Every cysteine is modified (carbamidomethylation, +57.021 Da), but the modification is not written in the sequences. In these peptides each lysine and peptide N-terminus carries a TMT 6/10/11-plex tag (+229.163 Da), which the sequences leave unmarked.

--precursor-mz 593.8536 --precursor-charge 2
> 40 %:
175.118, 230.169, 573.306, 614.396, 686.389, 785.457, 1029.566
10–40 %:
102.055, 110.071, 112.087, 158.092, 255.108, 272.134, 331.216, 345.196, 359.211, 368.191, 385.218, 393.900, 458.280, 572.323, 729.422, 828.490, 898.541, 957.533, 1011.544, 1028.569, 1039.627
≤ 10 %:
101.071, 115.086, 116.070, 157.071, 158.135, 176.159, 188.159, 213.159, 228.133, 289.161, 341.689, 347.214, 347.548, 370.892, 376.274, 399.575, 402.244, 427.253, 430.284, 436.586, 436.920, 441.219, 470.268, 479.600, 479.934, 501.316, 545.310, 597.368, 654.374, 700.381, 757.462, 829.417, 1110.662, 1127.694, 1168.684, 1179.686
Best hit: EVDLVLNR 99%
Modifications: only the fixed ones | Formula: C49[13C]4H92N13[15N]O16 | Monoisotopic mass: 1185.6920 Da | Precursor error: +0.5 ppm | Backbone bonds with an ion: 7 of 7 | Stretches of unproven order: none
Ions assigned: imm(E) 102.055; imm(R-NH3) 112.087; y1-NH3 158.092; y1 175.118; LV internal 213.159; LN internal 228.133; intact tag 230.169; y2-NH3 272.134; y2 289.161; a1 331.216; b1 359.211; y3-NH3 385.218; y3 402.244; VDLV internal 427.253; a2 430.284; b2 458.280; y4 501.316; a3 545.310; b3 573.306; y5-NH3 597.368; y5 614.396; b4 686.389; y6 729.422; a5 757.462; b5 785.457; y7 828.490; b6 898.541

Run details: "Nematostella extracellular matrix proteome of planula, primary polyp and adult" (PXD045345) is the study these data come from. The sample analysed here came from Nematostella vectensis. The sample: material: decellularized mesoglea (extracellular matrix). Peptides were produced with trypsin as the protease. Acquisition instrument: Q Exactive.